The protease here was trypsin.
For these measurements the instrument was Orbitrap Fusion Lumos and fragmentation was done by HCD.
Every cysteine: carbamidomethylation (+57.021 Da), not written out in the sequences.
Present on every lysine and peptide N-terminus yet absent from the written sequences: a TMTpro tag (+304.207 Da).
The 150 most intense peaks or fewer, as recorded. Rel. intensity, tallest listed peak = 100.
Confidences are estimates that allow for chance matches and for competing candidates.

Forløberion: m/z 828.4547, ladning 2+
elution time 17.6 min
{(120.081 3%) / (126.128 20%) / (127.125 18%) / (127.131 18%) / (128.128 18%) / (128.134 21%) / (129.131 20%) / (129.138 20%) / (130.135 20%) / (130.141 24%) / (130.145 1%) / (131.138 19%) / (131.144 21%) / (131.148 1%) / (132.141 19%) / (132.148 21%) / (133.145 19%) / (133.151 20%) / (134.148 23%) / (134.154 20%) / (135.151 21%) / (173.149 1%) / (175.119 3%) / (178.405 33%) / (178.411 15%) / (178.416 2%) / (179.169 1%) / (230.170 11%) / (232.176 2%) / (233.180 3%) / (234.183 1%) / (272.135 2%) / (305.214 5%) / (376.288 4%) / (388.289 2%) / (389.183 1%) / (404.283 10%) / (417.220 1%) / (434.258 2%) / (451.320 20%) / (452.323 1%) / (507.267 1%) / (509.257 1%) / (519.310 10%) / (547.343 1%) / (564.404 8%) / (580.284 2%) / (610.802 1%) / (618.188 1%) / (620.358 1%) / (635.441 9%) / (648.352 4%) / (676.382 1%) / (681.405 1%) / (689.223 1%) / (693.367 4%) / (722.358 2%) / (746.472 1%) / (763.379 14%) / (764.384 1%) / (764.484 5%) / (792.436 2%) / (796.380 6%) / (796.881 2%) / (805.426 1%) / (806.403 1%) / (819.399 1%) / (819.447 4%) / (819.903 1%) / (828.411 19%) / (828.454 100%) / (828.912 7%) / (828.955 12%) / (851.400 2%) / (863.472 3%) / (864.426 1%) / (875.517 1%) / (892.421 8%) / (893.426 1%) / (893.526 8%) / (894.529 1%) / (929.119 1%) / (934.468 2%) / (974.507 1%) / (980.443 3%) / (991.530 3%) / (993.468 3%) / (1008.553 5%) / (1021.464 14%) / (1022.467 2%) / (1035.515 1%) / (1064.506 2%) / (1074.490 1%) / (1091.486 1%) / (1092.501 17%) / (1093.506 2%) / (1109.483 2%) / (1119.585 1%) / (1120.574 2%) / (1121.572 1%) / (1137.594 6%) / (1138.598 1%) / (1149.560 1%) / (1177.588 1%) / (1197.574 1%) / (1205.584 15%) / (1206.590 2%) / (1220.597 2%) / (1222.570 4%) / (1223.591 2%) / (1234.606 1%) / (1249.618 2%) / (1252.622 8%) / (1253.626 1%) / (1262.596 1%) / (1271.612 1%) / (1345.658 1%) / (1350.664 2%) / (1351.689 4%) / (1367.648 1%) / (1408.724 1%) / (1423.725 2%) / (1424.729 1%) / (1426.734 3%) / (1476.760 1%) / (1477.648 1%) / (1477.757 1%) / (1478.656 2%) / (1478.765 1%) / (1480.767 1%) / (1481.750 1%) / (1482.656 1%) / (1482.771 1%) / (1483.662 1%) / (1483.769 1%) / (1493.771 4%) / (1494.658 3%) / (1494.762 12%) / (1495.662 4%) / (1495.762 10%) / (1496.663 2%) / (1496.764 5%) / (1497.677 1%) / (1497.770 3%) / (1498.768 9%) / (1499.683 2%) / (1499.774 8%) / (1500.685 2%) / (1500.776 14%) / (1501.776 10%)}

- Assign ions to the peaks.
  451.32 y1 +K, 564.40 y2 +L, 635.44 y3 +A, 764.48 y4 +E, 893.53 y5 +E, 1008.55 y6 +D, 1137.59 y7 +E, 1252.62 y8 +D, 404.28 b1 +V, 519.31 b2 +D, 648.35 b3 +E, 763.38 b4 +D, 892.42 b5 +E, 1021.46 b6 +E, 1092.50 b7 +A, 1205.58 b8 +L, 746.47 y4-H2O, 875.52 y5-H2O, 991.53 y6-NH3, 1119.59 y7-H2O, 1120.57 y7-NH3, 1234.61 y8-H2O, 1074.49 b7-H2O, 376.29 a1, 620.36 a3, 864.43 a5, 993.47 a6, 1064.51 a7, 1177.59 a8, 819.45 parent-H2O(2+), 828.45 parent(2+), 305.21 cleaved tag, 126.13 reporter, 127.13 reporter, 127.13 reporter, 128.13 reporter, 128.13 reporter, 129.13 reporter, 129.14 reporter, 130.14 reporter, 130.14 reporter, 130.15 reporter, 131.14 reporter, 131.14 reporter, 131.15 reporter, 132.14 reporter, 132.15 reporter, 133.15 reporter, 133.15 reporter, 134.15 reporter, 134.15 reporter, 135.15 reporter, 452.32 y1 isotope, 764.38 b4 isotope, 828.96 parent(2+) isotope, 893.43 b5 isotope, 894.53 y5 isotope, 1022.47 b6 isotope, 1093.51 b7 isotope, 1121.57 y7-NH3 isotope, 1138.60 y7 isotope, 1206.59 b8 isotope, 1253.63 y8 isotope

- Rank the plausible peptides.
  VDEDEEALK
Confidence: confident, 99%
Other contenders: none in contention
Probably mixed in: ELEEETNAFNR [z=2] - 175.12 y1, 507.27 y4, 547.34 b2, 676.38 b3, 722.36 y6, 805.43 b4, 851.40 y7, 934.47 b5, 980.44 y8, 1035.52 b6, 1109.48 y9, 1149.56 b7, 1220.60 b8, 1222.57 y10